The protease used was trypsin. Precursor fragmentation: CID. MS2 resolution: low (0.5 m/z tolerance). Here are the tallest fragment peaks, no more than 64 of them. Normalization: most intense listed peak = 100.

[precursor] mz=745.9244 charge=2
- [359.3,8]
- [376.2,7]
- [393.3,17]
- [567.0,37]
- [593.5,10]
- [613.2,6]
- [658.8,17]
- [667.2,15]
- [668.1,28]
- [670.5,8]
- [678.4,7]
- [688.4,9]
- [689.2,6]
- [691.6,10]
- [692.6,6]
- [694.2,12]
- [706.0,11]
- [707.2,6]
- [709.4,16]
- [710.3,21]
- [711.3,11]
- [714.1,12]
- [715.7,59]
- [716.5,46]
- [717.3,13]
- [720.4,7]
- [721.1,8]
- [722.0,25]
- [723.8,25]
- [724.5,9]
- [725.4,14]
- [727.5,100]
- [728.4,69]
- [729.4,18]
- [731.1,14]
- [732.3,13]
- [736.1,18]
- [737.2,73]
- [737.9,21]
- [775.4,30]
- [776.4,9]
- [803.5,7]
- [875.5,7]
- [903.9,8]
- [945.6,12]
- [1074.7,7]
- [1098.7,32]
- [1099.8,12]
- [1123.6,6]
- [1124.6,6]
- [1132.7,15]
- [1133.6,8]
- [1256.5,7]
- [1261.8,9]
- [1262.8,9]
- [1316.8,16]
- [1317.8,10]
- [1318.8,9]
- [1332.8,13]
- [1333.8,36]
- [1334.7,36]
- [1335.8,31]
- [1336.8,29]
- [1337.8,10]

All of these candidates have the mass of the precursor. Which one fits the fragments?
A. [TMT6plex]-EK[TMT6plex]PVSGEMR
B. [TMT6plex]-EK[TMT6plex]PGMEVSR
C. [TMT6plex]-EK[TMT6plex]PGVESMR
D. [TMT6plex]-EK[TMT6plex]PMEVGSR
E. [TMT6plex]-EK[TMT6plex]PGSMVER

C. b and y ions with a match: 9 for A, 8 for B, 11 for C, 8 for D and 8 for E.

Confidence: 98%
Interpreted peaks:
359.3	b(1)
376.2	y(3)-NH3
393.3	y(3)
567.0	y(8)++
593.5	b(7)++
678.4	y(6)
688.4	a(2)
737.2	precursor-H2O++
775.4	y(7)
776.4	y(7) iso1
1098.7	b(6)
1099.8	b(6) iso1
1132.7	y(8)
1133.6	y(8) iso1
1316.8	b(8)
1317.8	b(8) iso1